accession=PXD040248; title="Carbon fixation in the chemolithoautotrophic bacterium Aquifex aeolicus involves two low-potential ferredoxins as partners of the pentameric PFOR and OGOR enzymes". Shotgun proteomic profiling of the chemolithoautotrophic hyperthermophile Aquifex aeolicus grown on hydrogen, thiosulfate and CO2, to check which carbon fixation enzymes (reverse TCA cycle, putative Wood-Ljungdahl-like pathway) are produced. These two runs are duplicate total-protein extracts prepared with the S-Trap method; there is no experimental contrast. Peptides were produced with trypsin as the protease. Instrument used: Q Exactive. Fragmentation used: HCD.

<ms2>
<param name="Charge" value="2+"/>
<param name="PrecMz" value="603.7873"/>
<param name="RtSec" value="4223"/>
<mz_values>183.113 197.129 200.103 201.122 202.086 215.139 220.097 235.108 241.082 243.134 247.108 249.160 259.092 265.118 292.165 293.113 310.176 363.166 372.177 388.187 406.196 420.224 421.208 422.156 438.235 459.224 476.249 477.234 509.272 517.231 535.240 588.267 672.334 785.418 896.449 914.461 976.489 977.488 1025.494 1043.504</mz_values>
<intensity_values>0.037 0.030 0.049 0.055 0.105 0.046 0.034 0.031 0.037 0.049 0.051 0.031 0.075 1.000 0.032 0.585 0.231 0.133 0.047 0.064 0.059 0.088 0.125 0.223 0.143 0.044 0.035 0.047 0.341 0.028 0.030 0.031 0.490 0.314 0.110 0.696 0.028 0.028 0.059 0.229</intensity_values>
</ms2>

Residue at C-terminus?
K = lysine.

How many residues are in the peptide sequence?
9 residues in total.

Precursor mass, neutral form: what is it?
Applying (m/z − 1.00728) × 2 yields 1205.560 Da.

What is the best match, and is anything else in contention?
YEELYAQYK
Match probability: 0.99
Other contenders: n/a

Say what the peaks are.
200.103 [internal AQ], 215.139 [internal EL-28], 235.108 [internal YA], 241.082 [internal EE-18], 243.134 [internal EL], 259.092 [internal EE], 265.118 [a2], 292.165 [y2-18], 293.113 [b2], 310.176 [y2], 363.166 [internal YAQ], 372.177 [internal EEL], 388.187 [internal ELY-18], 406.196 [internal ELY], 420.224 [y3-18], 421.208 [y3-17], 422.156 [b3], 438.235 [y3], 476.249 [internal LYAQ], 477.234 [internal ELYA], 509.272 [y4], 517.231 [b4-18], 535.240 [b4], 672.334 [y5], 785.418 [y6], 896.449 [y7-18], 914.461 [y7], 1025.494 [y8-18], 1043.504 [y8]